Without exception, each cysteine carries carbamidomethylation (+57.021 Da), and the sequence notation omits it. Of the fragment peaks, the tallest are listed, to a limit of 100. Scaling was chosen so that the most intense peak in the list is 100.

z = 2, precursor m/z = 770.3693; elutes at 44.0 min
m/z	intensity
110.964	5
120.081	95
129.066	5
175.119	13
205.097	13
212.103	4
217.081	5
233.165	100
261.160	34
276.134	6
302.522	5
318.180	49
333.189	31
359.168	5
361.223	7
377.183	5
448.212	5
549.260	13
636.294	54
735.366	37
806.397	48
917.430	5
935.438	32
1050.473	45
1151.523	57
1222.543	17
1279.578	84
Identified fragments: a2 (233.165); immonium F (120.081); y13 (1279.578); y11 (1151.523); y6 (636.294); b3 (318.180); y8 (806.397); y10 (1050.473); y7 (735.366); b2 (261.160); y9 (935.438); y3 (333.189); y12 (1222.543); FG internal (205.097); y5 (549.260); y1 (175.119); FGA internal (276.134); y9-H2O (917.430); TD internal (217.081); y4 (448.212); GA internal (129.066); FGAT internal (377.183)
Sequences that fit:
1) LFGATDEAVSTDSAR, probability 0.99
Mods: none | Formula: C64H102N18O26 | Precursor mass error: +1.8 ppm | Explained intensity: 97% | Bonds covered: 12 of 14 | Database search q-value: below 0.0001 | Order taken from the database: L1-F2, S13-A14

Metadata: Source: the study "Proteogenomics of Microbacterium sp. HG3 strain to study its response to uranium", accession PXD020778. The sample was sourced from Microbacterium sp. The sample: strain: HG3. For digestion, trypsin was used. Measured on Q Exactive HF.